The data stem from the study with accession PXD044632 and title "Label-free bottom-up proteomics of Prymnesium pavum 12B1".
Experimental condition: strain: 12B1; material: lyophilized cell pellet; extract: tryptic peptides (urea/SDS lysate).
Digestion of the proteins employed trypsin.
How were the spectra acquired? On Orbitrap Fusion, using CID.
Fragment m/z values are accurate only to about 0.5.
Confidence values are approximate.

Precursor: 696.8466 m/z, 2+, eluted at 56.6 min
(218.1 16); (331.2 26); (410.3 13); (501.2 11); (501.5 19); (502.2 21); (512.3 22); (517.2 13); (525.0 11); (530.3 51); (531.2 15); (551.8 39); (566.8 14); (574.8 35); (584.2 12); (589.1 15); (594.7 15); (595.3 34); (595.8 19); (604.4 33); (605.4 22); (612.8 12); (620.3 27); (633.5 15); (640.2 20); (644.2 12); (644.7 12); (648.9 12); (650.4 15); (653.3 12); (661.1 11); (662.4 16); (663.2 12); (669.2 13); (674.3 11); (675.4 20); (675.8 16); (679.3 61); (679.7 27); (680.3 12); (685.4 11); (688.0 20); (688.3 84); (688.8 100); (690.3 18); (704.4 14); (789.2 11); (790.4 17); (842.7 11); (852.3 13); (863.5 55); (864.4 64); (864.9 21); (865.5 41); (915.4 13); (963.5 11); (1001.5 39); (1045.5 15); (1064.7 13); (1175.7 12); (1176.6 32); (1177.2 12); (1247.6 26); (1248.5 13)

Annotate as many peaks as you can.
218.1 y2
331.2 y3
517.2 y5
604.4 y6
863.5 y8
551.8 y10 2+
595.3 y11 2+
530.3 b5
690.3 b6
789.2 b7
963.5 b9
1175.7 b11
512.3 b5-H2O
502.2 a5
688.3 prec-H2O 2+
688.8 prec-NH3 2+
531.2 b5 M+1

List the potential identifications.
1. GFSTHC[Carbamidomethyl]VSSVLAK	0.99

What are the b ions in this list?
b5, b6, b7, b9 and b11.

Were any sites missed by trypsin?
The peptide contains none.